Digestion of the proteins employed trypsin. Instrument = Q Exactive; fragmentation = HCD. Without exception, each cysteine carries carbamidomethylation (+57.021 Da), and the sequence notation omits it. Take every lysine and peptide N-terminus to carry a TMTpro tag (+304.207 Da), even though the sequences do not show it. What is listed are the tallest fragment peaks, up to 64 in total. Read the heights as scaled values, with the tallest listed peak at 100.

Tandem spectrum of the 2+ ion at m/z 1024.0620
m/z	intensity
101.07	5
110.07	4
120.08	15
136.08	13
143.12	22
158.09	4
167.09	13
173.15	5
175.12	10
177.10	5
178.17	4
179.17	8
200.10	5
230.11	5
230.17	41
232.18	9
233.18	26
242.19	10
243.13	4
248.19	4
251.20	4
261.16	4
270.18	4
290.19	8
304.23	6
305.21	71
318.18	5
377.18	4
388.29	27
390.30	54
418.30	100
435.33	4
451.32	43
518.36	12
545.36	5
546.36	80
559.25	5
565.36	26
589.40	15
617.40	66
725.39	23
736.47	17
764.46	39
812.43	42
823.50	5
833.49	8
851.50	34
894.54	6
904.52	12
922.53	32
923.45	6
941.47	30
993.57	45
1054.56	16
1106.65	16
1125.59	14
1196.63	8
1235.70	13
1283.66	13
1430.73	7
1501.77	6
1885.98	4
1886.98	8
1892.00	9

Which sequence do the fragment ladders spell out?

The precursor m/z of 1024.0620 at charge 2+ translates to a neutral mass of 2046.109 Da.

In the y series, reading runs from the C-terminus and begins at water plus a proton (19.018):
y1 451.32: +432.30 = K(+304.21)
y2 565.36: +114.04 = N
y3 725.39: +160.03 = C(+57.02)
y4 812.43: +87.04 = S
y5 941.47: +129.04 = E
y6 1054.56: +113.09 = L/I
y7 1125.59: +71.03 = A
y8 1196.63: +71.04 = A
y9 1283.66: +87.03 = S
y10 1430.73: +147.07 = F
y11 1501.77: +71.04 = A
Mass difference, last y ion to MH+: 545.35 = a gap that could be L/I + Q, after taking off the terminal +304.21

Here is the b series, read from the N-terminus and starting from a proton (1.007):
b1 418.30: +417.29 = L/I with the terminal +304.21
b2 546.36: +128.06 = Q
b3 617.40: +71.04 = A
b4 764.46: +147.06 = F
b5 851.50: +87.04 = S
b6 922.53: +71.03 = A
b7 993.57: +71.04 = A
b8 1106.65: +113.08 = L/I
b9 1235.70: +129.05 = E

The spectrum matches LQAFSAAIESCNK, whose calculated mass is 2046.107 Da. Note that the steps do not separate L from I.

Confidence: very strong, 99%
Peak annotations:
* 101.07 = Imm-Q
* 120.08 = Imm-F
* 200.10 = int QA
* 230.11 = int SAA
* 243.13 = int IE
* 305.21 = whole tag
* 377.18 = int AFSA
* 390.30 = a1
* 418.30 = b1
* 451.32 = y1
* 518.36 = a2
* 546.36 = b2
* 565.36 = y2
* 589.40 = a3
* 617.40 = b3
* 725.39 = y3
* 736.47 = a4
* 764.46 = b4
* 812.43 = y4
* 823.50 = a5
* 833.49 = b5-H2O
* 851.50 = b5
* 894.54 = a6
* 904.52 = b6-H2O
* 922.53 = b6
* 923.45 = y5-H2O
* 941.47 = y5
* 993.57 = b7
* 1054.56 = y6
* 1106.65 = b8
* 1125.59 = y7
* 1196.63 = y8
* 1235.70 = b9
* 1283.66 = y9
* 1430.73 = y10
* 1501.77 = y11